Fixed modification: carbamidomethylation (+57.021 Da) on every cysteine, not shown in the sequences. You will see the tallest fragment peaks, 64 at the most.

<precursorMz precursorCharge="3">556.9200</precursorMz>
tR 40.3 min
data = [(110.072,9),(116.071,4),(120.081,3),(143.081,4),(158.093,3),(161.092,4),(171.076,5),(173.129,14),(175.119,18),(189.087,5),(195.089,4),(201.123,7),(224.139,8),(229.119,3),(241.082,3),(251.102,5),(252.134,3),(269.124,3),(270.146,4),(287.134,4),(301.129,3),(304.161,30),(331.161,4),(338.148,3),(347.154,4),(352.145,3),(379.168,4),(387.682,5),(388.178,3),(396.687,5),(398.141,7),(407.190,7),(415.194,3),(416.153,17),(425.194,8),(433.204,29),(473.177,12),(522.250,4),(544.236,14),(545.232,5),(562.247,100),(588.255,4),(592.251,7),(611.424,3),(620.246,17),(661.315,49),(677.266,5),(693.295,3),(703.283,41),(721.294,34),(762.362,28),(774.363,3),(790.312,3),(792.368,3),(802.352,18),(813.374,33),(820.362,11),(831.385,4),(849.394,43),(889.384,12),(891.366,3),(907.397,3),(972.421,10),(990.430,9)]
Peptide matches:
  DYHGFTVSTVEEER (0.99)
Modifications: none
Chemical formula: C72H105N19O27
Precursor error: -2.7 ppm
Explained intensity: 81%
Backbone bonds with an ion: 11 of 13
Protein: Persulfide dioxygenase ETHE1, mitochondrial (ETHE1, O95571)
Location: 196-209
Precursor neutral mass: 1667.738 Da
Residues whose order the peaks leave open: D1-H3
Assigned peaks: [(110.072, "imm. H"), (120.081, "imm. F"), (158.093, "y1-NH3"), (161.092, "ST-CO internal"), (171.076, "ST-H2O internal"), (173.129, "TV-CO internal"), (175.119, "y1"), (189.087, "ST internal"), (195.089, "HG internal"), (201.123, "TV internal"), (229.119, "VE internal"), (251.102, "a2"), (287.134, "y2-NH3"), (301.129, "YH internal"), (304.161, "y2"), (331.161, "y5^2"), (352.145, "b6-H2O^2"), (398.141, "b3-H2O"), (415.194, "y3-H2O"), (416.153, "b3"), (433.204, "y3"), (473.177, "b4"), (544.236, "y4-H2O"), (562.247, "y4"), (592.251, "a5"), (620.246, "b5"), (661.315, "y5"), (693.295, "a6"), (703.283, "b6-H2O"), (721.294, "b6"), (762.362, "y6"), (792.368, "a7"), (802.352, "b7-H2O"), (820.362, "b7"), (831.385, "y7-H2O"), (849.394, "y7"), (889.384, "b8-H2O"), (907.397, "b8"), (990.430, "b9-H2O")]

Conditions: Species: Homo sapiens. Fragmentation: HCD.